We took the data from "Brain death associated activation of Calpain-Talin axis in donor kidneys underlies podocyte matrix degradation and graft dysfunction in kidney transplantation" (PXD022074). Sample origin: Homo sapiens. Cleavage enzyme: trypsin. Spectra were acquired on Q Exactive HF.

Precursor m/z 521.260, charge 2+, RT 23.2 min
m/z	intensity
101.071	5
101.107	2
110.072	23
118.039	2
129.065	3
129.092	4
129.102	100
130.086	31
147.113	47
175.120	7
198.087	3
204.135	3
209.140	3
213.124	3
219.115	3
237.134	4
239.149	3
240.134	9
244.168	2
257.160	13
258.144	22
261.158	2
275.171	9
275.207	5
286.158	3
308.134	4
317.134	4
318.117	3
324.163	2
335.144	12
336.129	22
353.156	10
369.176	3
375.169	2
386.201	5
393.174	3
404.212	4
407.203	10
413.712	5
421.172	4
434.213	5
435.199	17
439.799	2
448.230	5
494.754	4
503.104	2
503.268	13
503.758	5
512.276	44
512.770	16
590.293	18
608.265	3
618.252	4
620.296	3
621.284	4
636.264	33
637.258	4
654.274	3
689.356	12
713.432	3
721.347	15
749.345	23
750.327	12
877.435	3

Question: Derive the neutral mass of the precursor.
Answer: That works out to 1040.505 Da: (m/z − 1.00728) × 2.

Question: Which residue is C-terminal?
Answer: K, lysine.

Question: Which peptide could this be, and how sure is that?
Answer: QSHVWEQK (0.99)

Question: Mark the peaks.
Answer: a1 (101.07) | Imm-K (101.11) | Imm-H (110.07) | y1-H2O (129.10) | y1-NH3 (130.09) | y1 (147.11) | b2-H2O (198.09) | int. HV-CO (209.14) | int. HV (237.13) | y2-H2O (257.16) | y2-NH3 (258.14) | y2 (275.17) | int. SHV (324.16) | b3-H2O (335.14) | b3-NH3 (336.13) | b3 (353.16) | b6-H2O^2 (375.17) | y3-H2O (386.20) | y3 (404.21) | y6^2 (413.71) | b4-H2O (434.21) | b4-NH3 (435.20) | y7-H2O^2 (448.23) | y4 (590.29) | b5-H2O (620.30) | b5-NH3 (621.28) | y5 (689.36) | b6-H2O (749.35) | b6-NH3 (750.33)

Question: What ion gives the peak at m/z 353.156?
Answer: Assignment for m/z 353.156: b3, i.e. the first 3 residues (QSH), charge 1+.